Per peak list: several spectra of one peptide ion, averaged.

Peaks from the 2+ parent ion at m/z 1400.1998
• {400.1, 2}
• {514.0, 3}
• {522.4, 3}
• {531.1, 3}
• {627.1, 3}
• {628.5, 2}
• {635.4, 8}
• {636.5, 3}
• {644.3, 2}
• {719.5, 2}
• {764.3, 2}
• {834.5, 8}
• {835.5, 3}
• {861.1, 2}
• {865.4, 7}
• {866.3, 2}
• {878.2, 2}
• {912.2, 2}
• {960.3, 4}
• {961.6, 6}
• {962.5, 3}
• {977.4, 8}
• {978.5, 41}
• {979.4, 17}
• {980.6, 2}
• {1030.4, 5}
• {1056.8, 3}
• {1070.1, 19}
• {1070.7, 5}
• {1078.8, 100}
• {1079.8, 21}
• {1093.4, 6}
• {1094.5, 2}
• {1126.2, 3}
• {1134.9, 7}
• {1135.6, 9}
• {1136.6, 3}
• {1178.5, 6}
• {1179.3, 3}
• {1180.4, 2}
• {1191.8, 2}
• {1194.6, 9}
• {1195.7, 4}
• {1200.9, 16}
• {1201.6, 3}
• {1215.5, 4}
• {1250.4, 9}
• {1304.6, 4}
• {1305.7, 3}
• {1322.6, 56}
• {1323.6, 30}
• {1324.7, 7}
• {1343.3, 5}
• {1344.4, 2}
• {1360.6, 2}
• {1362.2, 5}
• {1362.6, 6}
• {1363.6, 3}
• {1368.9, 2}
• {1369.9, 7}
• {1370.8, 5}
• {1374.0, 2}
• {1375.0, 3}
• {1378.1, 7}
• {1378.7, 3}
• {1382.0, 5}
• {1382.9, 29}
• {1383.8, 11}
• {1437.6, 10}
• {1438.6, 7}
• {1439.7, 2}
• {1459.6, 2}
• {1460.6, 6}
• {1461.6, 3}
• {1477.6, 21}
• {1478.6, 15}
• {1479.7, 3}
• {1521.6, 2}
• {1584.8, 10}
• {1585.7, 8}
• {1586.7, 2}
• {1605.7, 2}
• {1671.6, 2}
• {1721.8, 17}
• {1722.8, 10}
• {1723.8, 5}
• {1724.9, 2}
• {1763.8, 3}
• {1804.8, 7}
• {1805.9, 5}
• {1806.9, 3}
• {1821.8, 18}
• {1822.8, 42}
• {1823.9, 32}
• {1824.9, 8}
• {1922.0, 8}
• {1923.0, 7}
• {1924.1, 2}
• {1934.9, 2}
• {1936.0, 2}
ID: NWVMIPHVTHFDKTDITELEAFR
Match confidence: 0.99
Modified residues: none; Calculated mass: 2798.3850 Da; Backbone bonds with an ion: 18 of 22; Order not fixed by the main ion series: P6-H7, E20-R23
Annotation: 1078.8 (y18++ or b9+), 1322.6 (y11+), 1822.8 (y15+), 978.5 (y8+), 1823.9 (y15+ 13C), 1323.6 (y11+ 13C), 1477.6 (b12+), 1821.8 (b15+), 979.4 (y8+ 13C), 1721.8 (y14+), 1200.9 (y20++), 1478.6 (b12+ 13C), 1437.6 (y12+), 1584.8 (y13+), 1722.8 (y14+ 13C), 1250.4 (y21++), 1194.6 (y10+), 1585.7 (y13+ 13C), 1922.0 (y16+), 977.4 (b8+), 635.4 (y5+), 1438.6 (y12+ 13C), 865.4 (y7+), 1923.0 (y16+ 13C), 1460.6 (b12-NH3+), 1362.6 (b11+), 1093.4 (y9+), 1343.3 (y22++), 1195.7 (y10+ 13C), 1215.5 (b10+), 1304.6 (y11-H2O+), 1363.6 (b11+ 13C), 636.5 (y5+ 13C), 522.4 (y4+), 531.1 (b4+), 1461.6 (b12-NH3+ 13C), 644.3 (b5+), 1936.0 (b16+ 13C), 1094.5 (y9+ 13C), 719.5 (y12++), 400.1 (b3+), 764.3 (y6+), 1459.6 (b12-H2O+), 1934.9 (b16+), 1605.7 (b13+), 866.3 (y7+ 13C)

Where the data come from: Organism: Escherichia coli. Frag. method: CID. Fragment m/z values are accurate only to about 0.5.